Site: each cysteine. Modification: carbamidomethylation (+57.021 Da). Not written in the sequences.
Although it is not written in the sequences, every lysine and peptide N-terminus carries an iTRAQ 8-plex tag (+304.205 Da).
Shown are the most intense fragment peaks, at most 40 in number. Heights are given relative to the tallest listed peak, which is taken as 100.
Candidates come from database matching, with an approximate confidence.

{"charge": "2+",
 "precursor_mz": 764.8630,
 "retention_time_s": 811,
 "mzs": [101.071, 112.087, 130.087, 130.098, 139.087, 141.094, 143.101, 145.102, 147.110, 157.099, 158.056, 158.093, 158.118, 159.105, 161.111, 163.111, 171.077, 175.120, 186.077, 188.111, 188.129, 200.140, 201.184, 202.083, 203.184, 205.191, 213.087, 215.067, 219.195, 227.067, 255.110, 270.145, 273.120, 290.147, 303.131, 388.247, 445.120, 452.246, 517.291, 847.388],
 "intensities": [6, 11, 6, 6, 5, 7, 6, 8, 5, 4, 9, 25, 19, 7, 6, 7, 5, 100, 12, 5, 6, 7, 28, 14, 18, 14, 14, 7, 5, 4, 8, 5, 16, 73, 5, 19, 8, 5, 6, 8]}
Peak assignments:
y1 +R 175.120
y2 +D 290.147
y7 847.388
b1 +M(ox) 452.246
y1-NH3 158.093
y2-NH3 273.120
b2-CH4SO 517.291
internal SN 202.083
internal TSN 303.131
Imm-Q 101.071
Imm-R-NH3 112.087
ID: M(ox)ETSNLQDDR
Estimated confidence: highly likely, 90%
Not ruled out: nothing close
Intensity explained: 51%
Cleavages seen: 4 of 9
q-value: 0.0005
Neutral mass: 1527.711 Da

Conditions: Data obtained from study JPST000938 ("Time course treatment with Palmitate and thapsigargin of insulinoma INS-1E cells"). The sample was sourced from Rattus rattus. The sample: material: INS-1E insulinoma cells; strain: INS-1E. The proteins were cleaved with trypsin. Instrument: LTQ Orbitrap Velos, HCD.